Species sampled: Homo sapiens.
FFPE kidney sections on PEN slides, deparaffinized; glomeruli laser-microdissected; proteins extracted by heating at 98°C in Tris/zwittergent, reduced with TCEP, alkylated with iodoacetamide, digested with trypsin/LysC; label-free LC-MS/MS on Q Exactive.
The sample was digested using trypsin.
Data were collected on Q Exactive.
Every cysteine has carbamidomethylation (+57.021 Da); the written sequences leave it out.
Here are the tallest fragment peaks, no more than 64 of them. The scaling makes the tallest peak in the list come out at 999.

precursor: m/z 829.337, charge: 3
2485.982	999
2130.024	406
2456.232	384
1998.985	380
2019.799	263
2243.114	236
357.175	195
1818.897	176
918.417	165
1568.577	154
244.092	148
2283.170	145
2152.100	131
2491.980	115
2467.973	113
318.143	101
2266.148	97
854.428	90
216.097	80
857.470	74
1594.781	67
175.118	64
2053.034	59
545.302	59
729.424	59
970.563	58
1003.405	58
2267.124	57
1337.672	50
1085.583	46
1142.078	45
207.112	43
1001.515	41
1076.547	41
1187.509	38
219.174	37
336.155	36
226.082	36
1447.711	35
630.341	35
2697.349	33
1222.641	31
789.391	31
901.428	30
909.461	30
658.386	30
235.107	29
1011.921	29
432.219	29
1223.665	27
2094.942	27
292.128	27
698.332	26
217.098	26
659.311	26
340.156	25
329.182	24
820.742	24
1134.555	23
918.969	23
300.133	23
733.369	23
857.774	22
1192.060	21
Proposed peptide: FSTMPFLYCNPGDVCYYASR, carrying a calcium ion in place of two protons (+37.947 Da) at an undetermined site
Match confidence: toss-up, 40%
Could also be: something else [toss-up, 60%]
Observed mass: 2484.989 Da
Interpreted peaks: 2485.982 p; 2019.799 y16; 918.417 y7; 1568.577 b13; 318.143 b3-H2O; 175.118 y1; 207.112 a2; 336.155 b3; 235.107 b2; 217.098 b2-H2O; 659.311 y5